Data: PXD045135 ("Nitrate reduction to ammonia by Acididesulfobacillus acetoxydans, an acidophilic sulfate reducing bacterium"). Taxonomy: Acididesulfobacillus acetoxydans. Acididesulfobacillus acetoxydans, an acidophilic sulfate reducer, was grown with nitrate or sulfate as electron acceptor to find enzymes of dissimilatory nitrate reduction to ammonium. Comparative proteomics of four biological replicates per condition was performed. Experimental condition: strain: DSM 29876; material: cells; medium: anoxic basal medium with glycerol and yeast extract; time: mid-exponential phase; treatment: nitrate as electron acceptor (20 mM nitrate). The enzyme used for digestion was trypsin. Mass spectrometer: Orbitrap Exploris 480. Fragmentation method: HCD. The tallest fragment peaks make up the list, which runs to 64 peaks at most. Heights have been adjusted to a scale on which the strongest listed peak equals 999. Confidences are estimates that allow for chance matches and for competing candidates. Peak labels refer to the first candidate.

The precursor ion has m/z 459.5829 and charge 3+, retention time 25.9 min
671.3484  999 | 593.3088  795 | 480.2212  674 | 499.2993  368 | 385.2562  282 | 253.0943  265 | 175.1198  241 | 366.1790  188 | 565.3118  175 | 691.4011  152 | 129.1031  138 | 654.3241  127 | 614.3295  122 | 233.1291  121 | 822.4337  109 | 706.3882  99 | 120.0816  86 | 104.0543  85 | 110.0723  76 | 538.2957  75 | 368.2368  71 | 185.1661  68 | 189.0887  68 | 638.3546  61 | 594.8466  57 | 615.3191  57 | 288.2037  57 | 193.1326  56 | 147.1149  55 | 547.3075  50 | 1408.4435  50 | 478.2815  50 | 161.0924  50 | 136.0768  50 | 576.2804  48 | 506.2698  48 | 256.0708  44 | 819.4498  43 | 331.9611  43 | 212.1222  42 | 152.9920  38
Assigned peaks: 175.1198 is y1 +R, 288.2037 is y2 +L, 385.2562 is y3 +P, 193.1326 is y3(2+), 499.2993 is y4 +N, 614.3295 is y5 +D, 671.3484 is y6 +G, 253.0943 is b2 +DH, 366.1790 is b3 +I, 480.2212 is b4 +N, 593.3088 is b5 +L, 706.3882 is b6 +L, 654.3241 is y6-NH3, 576.2804 is b5-NH3, 565.3118 is a5, 478.2815 is internal HINL, 110.0723 is imm. H
What it could be:
1. DHINLLGDNPLR: secure
Mods: none; Calculated mass: 1375.7208 Da; Precursor mass error: +4.4 ppm; Bond coverage: 10 of 11; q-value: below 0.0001; Organism: Acididesulfobacillus acetoxydans